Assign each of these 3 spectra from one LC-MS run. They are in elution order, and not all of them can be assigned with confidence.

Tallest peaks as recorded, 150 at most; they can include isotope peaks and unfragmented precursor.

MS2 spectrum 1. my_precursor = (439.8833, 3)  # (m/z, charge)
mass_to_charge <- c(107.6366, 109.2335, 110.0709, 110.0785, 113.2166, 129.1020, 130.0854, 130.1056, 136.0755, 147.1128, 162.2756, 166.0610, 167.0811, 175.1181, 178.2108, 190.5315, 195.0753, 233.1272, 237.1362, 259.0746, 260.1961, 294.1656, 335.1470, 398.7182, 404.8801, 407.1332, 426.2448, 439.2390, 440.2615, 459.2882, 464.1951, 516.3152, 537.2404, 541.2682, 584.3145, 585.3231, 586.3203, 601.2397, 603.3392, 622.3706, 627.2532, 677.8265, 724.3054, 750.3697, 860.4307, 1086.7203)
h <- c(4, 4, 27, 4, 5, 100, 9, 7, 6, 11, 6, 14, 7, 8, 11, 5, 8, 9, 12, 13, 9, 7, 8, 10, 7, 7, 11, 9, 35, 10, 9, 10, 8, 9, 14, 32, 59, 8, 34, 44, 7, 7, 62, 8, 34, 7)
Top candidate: VHTGAKPYEC[+57.0215]R, 0.85
Elemental formula: C56H88N18O17S; Error: -1.1 ppm
Annotation: 724.3054 [y5] | 110.0709 [imm. H] | 237.1362 [b2] | 464.1951 [y3] | 541.2682 [y9(2+)] | 335.1470 [y2] | 175.1181 [y1] | 627.2532 [y4] | 136.0755 [imm. Y]

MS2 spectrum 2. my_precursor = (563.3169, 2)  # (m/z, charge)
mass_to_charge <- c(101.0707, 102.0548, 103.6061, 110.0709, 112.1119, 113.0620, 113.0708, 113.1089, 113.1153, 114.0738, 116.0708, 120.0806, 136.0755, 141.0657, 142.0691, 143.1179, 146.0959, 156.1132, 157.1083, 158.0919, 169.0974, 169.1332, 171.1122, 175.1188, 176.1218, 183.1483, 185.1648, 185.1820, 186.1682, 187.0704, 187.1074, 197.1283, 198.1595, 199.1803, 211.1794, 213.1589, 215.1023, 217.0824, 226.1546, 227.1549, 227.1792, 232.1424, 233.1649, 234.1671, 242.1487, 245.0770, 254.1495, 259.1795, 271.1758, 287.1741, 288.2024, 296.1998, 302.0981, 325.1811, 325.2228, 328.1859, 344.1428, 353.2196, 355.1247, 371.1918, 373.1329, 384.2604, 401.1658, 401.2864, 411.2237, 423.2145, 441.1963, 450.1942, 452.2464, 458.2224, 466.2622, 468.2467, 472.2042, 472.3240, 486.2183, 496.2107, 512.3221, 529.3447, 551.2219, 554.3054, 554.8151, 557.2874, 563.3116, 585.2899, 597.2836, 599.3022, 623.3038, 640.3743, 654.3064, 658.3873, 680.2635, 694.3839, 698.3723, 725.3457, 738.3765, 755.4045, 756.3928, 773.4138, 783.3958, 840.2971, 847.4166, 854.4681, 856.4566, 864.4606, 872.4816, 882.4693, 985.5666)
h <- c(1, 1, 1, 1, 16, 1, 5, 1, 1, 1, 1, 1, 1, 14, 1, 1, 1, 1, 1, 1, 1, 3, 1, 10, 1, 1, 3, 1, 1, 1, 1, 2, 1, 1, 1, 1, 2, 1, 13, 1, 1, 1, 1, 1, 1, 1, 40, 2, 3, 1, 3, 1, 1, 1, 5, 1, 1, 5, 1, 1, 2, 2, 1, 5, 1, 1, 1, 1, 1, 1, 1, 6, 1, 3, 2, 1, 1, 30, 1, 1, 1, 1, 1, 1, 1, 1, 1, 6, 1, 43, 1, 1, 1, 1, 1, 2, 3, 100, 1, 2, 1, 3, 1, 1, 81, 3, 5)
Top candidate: EPAGLEQILR, 0.90
Elemental formula: C49H84N14O16; Error: +0.2 ppm
Annotation: 658.3873 [y5] | 529.3447 [y4] | 175.1188 [y1] | 640.3743 [y5-H2O] | 468.2467 [b5] | 401.2864 [y3] | 288.2024 [y2] | 271.1758 [y2-NH3] | 384.2604 [y3-NH3] | 242.1487 [internal AGL] | 158.0919 [y1-NH3] | 725.3457 [b7] | 512.3221 [y4-NH3] | 371.1918 [internal LEQ] | 157.1083 [y1-H2O] | 176.1218 [y1 13C] | 563.3116 [precursor(2+)] | 554.3054 [precursor-H2O(2+)] | 101.0707 [imm. Q] | 597.2836 [b6] | 102.0548 [a1]

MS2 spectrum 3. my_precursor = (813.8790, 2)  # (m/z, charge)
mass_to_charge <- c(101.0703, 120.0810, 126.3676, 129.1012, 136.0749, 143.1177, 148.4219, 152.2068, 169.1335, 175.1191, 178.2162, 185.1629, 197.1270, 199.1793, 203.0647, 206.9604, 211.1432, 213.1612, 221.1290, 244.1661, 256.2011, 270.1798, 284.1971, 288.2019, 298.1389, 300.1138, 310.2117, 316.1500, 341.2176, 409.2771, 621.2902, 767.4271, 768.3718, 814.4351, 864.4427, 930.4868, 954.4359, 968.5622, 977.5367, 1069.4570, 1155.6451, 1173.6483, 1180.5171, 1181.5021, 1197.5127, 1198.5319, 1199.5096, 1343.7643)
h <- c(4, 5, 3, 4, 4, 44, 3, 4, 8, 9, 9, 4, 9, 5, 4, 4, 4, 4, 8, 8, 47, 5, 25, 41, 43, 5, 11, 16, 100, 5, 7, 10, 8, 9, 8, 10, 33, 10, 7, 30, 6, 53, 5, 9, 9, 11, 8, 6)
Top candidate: not identified

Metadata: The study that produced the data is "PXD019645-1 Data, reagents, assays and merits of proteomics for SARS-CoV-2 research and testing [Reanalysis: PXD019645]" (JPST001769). Proteins were subjected to digestion with trypsin. Analysis was carried out on Orbitrap Fusion Lumos.